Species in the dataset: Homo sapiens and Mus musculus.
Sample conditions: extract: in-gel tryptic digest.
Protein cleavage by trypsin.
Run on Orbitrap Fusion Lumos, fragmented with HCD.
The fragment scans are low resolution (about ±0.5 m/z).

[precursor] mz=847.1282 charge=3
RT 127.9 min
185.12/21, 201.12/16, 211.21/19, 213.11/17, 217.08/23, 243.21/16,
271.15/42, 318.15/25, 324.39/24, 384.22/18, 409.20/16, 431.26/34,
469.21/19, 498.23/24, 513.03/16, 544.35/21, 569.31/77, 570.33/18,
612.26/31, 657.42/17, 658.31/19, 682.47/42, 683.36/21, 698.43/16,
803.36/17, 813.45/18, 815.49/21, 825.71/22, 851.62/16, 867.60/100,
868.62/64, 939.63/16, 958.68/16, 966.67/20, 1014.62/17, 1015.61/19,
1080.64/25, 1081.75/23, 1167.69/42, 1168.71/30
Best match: [Acetyl]-VELNALMTDETISNVPILILGNK (probable, 90%)
Mods: acetylation on the N-terminus
Molecular formula: C112H191N27O37S
Mass error: +0.5 ppm
Share of listed intensity explained: 62%
Bond coverage: 13 of 22
Precursor neutral mass: 2538.363 Da
Order taken from the database: V1-E2, M7-I12, P16-I17, G21-K23
Annotation: 243.21: a2 or y2-H2O, 271.15: b2, 318.15: y3, 384.22: b3, 431.26: y4, 498.23: b4, 544.35: y5, 569.31: b5, 570.33: b5 isotope, 657.42: y6, 682.47: b6, 683.36: b6 isotope, 813.45: b7 or y15++, 867.60: y8, 868.62: y8 isotope, 966.67: y9, 1080.64: y10, 1167.69: y11, 1168.71: y11 isotope